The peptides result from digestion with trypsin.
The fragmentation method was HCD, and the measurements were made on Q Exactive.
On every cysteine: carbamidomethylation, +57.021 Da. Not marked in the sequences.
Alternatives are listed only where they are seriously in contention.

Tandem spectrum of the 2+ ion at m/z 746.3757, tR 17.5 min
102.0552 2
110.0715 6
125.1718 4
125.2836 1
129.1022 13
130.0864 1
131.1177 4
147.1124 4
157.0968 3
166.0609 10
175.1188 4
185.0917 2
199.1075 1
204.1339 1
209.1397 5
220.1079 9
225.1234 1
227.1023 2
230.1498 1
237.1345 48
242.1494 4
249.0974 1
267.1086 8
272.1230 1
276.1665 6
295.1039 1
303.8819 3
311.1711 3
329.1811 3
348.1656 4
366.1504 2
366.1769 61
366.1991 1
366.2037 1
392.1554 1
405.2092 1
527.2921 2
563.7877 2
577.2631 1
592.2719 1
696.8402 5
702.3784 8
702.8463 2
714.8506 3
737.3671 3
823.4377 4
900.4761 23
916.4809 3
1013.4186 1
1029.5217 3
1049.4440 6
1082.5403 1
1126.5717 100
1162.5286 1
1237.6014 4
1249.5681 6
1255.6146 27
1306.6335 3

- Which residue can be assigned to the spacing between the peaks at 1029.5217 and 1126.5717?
  The interval measures 97.0500 and matches proline (P), residue mass 97.0528.

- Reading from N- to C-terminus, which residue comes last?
  Arginine, R.

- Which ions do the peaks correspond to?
  175.1188 [y1 +R] | 276.1665 [y2 +T] | 405.2092 [y3 +E] | 702.3784 [y6 +PTV] | 900.4761 [y8 +PT] | 1029.5217 [y9 +E] | 1126.5717 [y10 +P] | 563.7877 [y10++] | 1255.6146 [y11 +E] | 696.8402 [y12++ +H] | 237.1345 [b2 +VH] | 366.1769 [b3 +E] | 592.2719 [b5 +PE] | 1237.6014 [y11-H2O] | 348.1656 [b3-H2O] | 209.1397 [a2] | 737.3671 [precursor-H2O++] | 199.1075 [int(PT)] | 227.1023 [int(EP)] | 249.0974 [int(HE-H2O)] | 267.1086 [int(HE)] | 102.0552 [immonium E] | 110.0715 [immonium H]

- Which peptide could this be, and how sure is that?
  VHEPEPTPTVETR
Posterior probability: 99%

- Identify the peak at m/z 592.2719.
  The identity of the m/z 592.2719 peak is b5: the first 5 residues (VHEPE), charge 1+.